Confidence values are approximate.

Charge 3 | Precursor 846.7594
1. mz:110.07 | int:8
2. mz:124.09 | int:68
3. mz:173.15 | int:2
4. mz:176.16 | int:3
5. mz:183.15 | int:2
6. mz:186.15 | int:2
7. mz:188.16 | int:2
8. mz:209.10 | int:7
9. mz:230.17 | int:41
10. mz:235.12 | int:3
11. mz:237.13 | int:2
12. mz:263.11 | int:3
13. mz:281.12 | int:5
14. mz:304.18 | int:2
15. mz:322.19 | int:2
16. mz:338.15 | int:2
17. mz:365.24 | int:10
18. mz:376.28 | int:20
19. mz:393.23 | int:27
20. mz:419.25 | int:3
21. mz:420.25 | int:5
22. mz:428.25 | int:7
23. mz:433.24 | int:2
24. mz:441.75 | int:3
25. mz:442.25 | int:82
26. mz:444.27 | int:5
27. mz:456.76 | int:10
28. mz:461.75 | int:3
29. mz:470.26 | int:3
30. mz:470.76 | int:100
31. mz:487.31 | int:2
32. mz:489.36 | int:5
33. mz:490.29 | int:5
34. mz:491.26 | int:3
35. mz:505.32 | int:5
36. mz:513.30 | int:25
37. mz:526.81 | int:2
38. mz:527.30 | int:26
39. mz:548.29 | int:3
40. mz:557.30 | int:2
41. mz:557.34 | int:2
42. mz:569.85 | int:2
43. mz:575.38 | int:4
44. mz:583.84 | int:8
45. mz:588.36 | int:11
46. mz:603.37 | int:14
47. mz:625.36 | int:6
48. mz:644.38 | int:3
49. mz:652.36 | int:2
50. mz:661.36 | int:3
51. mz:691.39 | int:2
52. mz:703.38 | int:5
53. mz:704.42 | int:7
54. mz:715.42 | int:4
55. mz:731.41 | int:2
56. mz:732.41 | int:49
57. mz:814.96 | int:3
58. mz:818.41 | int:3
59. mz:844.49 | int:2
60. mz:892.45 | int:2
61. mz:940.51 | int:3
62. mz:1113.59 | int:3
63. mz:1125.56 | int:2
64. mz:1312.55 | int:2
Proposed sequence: [+229.1629]-VDISAPDM[+15.9949]DVHGPDW[+31.9898]HLK[+229.1629], probability 30%; or other, probability 70%
Assigned peaks: y1 at 376.28; y2 at 489.36; y4 at 844.49; y7 at 1113.59; y7²⁺ at 557.30; b2 at 444.27; b4 at 644.38; b5 at 715.42; b9-CH4SO at 1125.56; imm H at 110.07; cleaved tag at 230.17

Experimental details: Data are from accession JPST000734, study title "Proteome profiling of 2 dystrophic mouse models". Source species: Mus musculus. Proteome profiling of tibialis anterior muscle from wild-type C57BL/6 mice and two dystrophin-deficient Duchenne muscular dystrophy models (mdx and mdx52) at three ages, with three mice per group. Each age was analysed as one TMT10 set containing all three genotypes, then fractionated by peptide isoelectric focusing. Sample conditions: strain: C57BL/6 background; material: tibialis anterior muscle; health: mixed: healthy and Duchenne muscular dystrophy models; multiplexed genotypes: wild type, mdx, mdx52 (3 mice each); fraction: IEF fraction 42. The enzyme used for digestion was trypsin. Run on Q Exactive, fragmented with HCD.